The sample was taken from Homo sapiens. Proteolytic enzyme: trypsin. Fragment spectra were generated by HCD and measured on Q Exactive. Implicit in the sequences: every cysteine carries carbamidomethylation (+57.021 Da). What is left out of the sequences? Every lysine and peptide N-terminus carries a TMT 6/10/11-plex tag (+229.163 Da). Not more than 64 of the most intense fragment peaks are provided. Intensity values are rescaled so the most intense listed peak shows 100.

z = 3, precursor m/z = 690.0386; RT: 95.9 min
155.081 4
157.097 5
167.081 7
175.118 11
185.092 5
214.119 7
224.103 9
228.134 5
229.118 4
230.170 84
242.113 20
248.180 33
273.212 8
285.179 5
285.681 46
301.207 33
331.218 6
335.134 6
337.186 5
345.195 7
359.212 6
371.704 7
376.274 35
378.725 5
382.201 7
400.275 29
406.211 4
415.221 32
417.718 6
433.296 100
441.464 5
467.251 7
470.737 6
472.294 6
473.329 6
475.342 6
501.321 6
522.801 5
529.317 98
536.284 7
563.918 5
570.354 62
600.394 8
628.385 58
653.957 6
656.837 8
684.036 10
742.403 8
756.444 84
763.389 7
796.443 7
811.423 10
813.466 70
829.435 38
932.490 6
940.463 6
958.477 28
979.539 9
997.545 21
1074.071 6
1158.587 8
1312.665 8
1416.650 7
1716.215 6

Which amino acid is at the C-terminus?
That is lysine (K).

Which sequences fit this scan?
AVEVQGPSLESGDHGK, 99%

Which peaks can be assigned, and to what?
155.08: internal GP, 157.10: internal PS-CO, 167.08: internal PS-H2O, 185.09: internal PS, 224.10: internal GPS-H2O, 228.13: internal VQ, 229.12: internal VE, 230.17: tag ion, 242.11: internal GPS, 273.21: a1, 285.68: y3^2, 301.21: b1, 371.70: y5^2, 376.27: y1, 400.28: b2, 415.22: y6^2, 433.30: y2, 470.74: y7-H2O^2, 501.32: a3, 529.32: b3, 536.28: y8^2, 570.35: y3, 600.39: a4, 628.39: b4, 656.84: y11^2, 684.04: parent-H2O^3, 742.40: y5, 756.44: b5, 796.44: b6-NH3, 811.42: y6-H2O, 813.47: b6, 829.44: y6, 940.46: y7-H2O, 958.48: y7, 979.54: b8-H2O, 997.55: b8, 1158.59: y9, 1312.67: y11

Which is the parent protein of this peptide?
Neuroblast differentiation-associated protein AHNAK (AHNAK, Q09666), residues 288 to 303.

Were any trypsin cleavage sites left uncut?
No missed sites.